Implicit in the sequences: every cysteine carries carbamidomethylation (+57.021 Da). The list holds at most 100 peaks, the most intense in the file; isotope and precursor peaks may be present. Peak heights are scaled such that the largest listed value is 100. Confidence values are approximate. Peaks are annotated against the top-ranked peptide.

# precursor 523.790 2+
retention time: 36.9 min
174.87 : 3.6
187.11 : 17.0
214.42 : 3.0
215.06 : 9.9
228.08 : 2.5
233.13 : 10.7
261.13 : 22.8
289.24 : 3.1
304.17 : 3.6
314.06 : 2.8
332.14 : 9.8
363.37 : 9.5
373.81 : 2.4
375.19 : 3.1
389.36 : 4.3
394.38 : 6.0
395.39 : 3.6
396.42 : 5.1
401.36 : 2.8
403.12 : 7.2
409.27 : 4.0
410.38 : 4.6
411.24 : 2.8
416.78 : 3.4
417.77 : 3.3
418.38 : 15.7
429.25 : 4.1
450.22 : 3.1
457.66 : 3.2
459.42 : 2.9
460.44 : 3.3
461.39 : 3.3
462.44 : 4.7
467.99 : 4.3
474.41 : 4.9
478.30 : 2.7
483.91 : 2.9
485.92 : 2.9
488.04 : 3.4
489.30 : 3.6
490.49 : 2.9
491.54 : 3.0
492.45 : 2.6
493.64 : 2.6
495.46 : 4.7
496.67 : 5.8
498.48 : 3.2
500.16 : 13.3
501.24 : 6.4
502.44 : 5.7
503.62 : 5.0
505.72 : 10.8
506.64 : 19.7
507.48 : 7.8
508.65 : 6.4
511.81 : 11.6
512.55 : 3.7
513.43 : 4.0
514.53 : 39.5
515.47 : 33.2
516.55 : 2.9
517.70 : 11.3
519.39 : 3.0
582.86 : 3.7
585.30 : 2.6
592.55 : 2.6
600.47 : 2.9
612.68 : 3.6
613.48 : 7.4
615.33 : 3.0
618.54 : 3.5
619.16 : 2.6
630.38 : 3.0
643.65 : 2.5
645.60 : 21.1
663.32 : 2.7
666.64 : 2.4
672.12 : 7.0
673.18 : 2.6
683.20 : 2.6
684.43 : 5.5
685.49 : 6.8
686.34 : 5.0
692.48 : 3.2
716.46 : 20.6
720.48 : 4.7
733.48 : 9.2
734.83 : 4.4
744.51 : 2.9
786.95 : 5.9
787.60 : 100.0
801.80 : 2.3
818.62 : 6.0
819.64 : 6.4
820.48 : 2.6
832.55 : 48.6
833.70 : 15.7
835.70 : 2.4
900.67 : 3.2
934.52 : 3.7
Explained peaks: 187.11 a2 | 215.06 b2 | 363.37 y3 | 401.36 a4 | 429.25 b4 | 462.44 y4 | 514.53 p-H2O++ | 519.39 y5 | 684.43 b7 | 716.46 y7-NH3 | 733.48 y7 | 832.55 y8 | 833.70 y8 M+1 | 900.67 b9
Rank 1: TLVDVGVSEK
Estimated probability: 0.99
Explained intensity: 25%
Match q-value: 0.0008
Organism: Trypanosoma brucei
Observed mass: 1045.565 Da

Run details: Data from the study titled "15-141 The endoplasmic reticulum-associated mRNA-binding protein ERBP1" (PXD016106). The material is from Trypanosoma brucei. Tandem affinity purification of TAP-ERBP1 (IgG sepharose, TEV cleavage, calmodulin column, EGTA elution) from bloodstream-form T. brucei; co-purifying proteins analysed by LC-MS on an LTQ Orbitrap; label-free quantification. Recorded for this sample: material: bloodstream-form cells, affinity-purified protein complexes; extract: tandem affinity purification eluate. Digestion enzyme: trypsin. For these measurements the instrument was LTQ Orbitrap and fragmentation was done by CID. Fragment m/z values are accurate only to about 0.5.